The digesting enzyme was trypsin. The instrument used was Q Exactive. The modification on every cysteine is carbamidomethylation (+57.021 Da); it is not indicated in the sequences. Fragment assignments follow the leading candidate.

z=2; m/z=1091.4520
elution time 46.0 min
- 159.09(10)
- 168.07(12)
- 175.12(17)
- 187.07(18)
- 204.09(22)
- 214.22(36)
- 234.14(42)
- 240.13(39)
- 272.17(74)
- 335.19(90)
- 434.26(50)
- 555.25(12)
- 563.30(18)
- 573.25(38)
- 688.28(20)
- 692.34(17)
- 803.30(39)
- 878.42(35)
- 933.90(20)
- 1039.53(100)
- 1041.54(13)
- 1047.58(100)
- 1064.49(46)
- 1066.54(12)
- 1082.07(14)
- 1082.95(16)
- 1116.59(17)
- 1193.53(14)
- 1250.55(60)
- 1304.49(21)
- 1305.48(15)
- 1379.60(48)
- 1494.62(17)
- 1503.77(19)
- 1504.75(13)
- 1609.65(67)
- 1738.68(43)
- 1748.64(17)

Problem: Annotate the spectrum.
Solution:
* 234.14 = y2
* 335.19 = y3
* 434.26 = y4
* 563.30 = y5
* 692.34 = y6
* 878.42 = y7
* 1064.49 = y9
* 1193.53 = y10
* 1250.55 = y11
* 1379.60 = y12
* 1494.62 = y13
* 1609.65 = y14
* 1738.68 = y15
* 933.90 = y16++
* 187.07 = b2
* 573.25 = b5
* 688.28 = b6
* 803.30 = b7
* 1748.64 = b15
* 159.09 = immonium W

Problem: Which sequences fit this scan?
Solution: DAEKEDDEGEGEWEEVTSK [0.99]

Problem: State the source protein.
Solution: Eukaryotic translation initiation factor 3 subunit C (DPMN_006469, A0A9D4MRZ6), residues 318 to 336.